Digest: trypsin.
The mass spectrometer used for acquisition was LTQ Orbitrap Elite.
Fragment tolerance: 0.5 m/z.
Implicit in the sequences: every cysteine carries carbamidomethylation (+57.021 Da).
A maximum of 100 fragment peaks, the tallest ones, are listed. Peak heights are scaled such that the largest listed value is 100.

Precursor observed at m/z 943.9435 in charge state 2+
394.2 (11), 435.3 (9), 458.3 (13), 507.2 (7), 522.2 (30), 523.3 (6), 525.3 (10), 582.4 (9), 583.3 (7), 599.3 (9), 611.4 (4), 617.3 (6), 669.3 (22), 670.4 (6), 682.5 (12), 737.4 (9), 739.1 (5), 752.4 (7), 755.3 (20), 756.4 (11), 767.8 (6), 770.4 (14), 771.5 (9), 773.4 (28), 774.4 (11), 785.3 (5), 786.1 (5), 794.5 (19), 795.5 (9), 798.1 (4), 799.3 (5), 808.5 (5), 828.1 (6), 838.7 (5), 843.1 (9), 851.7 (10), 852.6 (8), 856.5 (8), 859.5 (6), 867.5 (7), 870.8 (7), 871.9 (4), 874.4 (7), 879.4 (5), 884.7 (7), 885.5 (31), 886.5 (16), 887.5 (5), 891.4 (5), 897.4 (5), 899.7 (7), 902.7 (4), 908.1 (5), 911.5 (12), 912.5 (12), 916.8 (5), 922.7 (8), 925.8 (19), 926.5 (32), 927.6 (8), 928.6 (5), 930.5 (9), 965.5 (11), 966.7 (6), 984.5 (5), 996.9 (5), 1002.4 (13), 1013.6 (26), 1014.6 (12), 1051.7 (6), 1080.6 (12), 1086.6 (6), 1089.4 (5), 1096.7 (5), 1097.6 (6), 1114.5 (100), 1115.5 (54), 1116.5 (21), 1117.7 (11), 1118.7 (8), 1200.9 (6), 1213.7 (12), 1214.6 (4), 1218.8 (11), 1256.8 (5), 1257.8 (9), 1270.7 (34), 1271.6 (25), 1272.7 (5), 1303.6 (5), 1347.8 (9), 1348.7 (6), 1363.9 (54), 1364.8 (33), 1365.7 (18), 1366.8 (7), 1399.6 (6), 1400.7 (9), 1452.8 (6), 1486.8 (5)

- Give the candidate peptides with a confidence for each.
  - ALDTSEGVTQDTFSLM[Oxidation]R	99%

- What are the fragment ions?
  435.3 y3
522.2 y4
669.3 y5
770.4 y6
885.5 y7
1013.6 y8
1114.5 y9
1213.7 y10
1270.7 y11
1399.6 y12
1486.8 y13
794.5 y14²⁺
617.3 b6
773.4 b8
874.4 b9
1002.4 b10
1452.8 b14
752.4 y6-H2O
867.5 y7-H2O
1096.7 y9-H2O
1097.6 y9-NH3
599.3 b6-H2O
755.3 b8-H2O
856.5 b9-H2O
984.5 b10-H2O
1347.8 b13-H2O
523.3 y4 M+1
670.4 y5 M+1
756.4 b8-H2O M+1
774.4 b8 M+1
886.5 y7 M+1
1014.6 y8 M+1
1115.5 y9 M+1
1214.6 y10 M+1
1271.6 y11 M+1

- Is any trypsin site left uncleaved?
  No site was missed.

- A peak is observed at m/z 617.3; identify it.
  Peak m/z 617.3 -> b6: the first 6 residues (ALDTSE), charge 1+.

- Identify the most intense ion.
  It is y9 at m/z 1114.5: the last 9 residues (TQDTFSLMR), charge 1+.